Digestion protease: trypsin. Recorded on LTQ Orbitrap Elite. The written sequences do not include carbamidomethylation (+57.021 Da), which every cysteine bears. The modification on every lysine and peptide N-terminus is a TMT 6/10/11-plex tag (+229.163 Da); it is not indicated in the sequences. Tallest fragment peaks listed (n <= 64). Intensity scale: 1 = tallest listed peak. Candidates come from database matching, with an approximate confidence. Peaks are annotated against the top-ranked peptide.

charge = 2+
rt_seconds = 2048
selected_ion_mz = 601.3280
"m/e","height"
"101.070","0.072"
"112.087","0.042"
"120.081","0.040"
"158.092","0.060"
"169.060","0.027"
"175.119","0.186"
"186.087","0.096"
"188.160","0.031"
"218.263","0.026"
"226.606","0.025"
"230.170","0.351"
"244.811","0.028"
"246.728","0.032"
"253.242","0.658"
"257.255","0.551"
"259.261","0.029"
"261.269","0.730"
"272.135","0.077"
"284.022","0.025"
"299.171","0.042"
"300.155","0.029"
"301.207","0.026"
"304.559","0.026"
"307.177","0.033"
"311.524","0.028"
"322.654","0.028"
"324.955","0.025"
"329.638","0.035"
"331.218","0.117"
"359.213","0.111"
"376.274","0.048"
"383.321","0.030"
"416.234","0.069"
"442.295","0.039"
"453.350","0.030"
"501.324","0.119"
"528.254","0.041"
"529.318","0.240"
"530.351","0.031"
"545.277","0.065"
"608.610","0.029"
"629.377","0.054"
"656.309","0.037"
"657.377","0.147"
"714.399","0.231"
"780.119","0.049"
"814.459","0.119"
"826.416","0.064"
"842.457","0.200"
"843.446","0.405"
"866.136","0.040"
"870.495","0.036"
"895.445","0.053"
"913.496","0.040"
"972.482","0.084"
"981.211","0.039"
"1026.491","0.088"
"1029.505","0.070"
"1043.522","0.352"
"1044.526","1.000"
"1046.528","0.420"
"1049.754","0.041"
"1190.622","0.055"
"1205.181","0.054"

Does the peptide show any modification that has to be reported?
No, there is none to report.

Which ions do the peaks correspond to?
y1 +R	175.119
y5	545.277
y8 +GLQ	843.446
b1 +E	359.213
b2 +G	416.234
b3 +L	529.318
b4 +Q	657.377
b5 +G	714.399
b6 +Q	842.457
b7 +A	913.496
y1-NH3	158.092
y2-NH3	272.135
y5-NH3	528.254
y6-NH3	656.309
y8-NH3	826.416
a1	331.218
a3	501.324
a4	629.377
a6	814.459
int. GLQ	299.171
imm(Q)	101.070
imm(R-NH3)	112.087
cleaved tag	230.170

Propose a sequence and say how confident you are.
EGLQGQANR, high, 99%